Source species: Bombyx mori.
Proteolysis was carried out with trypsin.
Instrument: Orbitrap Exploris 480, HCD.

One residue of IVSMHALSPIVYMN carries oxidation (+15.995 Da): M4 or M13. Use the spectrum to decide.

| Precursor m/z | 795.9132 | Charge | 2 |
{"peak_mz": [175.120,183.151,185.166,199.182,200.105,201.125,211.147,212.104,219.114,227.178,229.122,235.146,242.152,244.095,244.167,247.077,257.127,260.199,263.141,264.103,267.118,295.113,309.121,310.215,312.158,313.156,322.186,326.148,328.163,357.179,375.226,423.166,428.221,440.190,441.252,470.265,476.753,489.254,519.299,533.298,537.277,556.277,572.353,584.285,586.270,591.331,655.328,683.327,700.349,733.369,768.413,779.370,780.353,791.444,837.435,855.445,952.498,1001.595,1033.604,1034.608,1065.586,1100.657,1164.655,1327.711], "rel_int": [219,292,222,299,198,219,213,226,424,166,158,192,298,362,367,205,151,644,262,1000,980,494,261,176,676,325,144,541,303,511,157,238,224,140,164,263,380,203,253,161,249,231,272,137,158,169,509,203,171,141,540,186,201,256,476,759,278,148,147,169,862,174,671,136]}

The site of modification is M4; the peptide is IVSM[+15.9949]HALSPIVYMN. It is M4, and not M13, that fits y2+ at 264.103, b8+ at 855.445 and b10+ at 1065.586.

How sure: 85%
Competing matches: IVSMH[+15.9949]ALSPIVYMN (15%)
Peaks accounted for for the leading candidate: 185.166 -> a2+; 247.077 -> y2-NH3+; 264.103 -> y2+; 310.215 -> internal PIV; 476.753 -> b9++; 533.298 -> b10++; 584.285 -> b5+; 591.331 -> b6-CH4SO+; 655.328 -> b6+; 768.413 -> b7+; 791.444 -> b8-CH4SO+; 837.435 -> b8-H2O+; 855.445 -> b8+; 952.498 -> b9+; 1065.586 -> b10+; 1100.657 -> b11-CH4SO+; 1164.655 -> b11+; 1327.711 -> b12+